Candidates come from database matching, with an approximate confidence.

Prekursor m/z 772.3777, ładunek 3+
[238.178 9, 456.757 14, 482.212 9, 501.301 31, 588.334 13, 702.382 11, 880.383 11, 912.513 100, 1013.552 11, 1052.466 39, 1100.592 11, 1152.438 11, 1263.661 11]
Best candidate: KSSFGSDGNTAYSTPLNSPGLSK
Estimated confidence: probable
Mods: none
Calculated mass: 2314.1077 Da
Intensity explained: 93%
Backbone bonds with an ion: 8 of 22
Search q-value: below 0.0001
Protein's organism: Saccharomyces cerevisiae
Fragment ions:
| m/z | ion |
|---|---|
| 912.51 | y9 |
| 1052.47 | b11 |
| 501.30 | y5 |
| 456.76 | y9^2 |
| 588.33 | y6 |
| 1263.66 | y12 |
| 880.38 | b9 |
| 1100.59 | y11 |
| 1013.55 | y10 |
| 702.38 | y7 |
| 482.21 | b10-H2O^2 |

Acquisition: Taxon: Saccharomyces cerevisiae. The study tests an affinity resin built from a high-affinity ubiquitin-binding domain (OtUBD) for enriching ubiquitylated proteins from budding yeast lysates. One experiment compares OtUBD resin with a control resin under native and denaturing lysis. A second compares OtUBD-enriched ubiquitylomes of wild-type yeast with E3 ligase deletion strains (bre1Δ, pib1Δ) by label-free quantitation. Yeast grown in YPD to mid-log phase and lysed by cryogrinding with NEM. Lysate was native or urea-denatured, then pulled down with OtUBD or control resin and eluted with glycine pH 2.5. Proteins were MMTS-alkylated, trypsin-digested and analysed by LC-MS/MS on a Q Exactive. Conditions of this sample: material: whole cell lysate, affinity pulldown eluate; medium: YPD; time: mid-exponential phase. Digested with trypsin. Spectra from Q Exactive.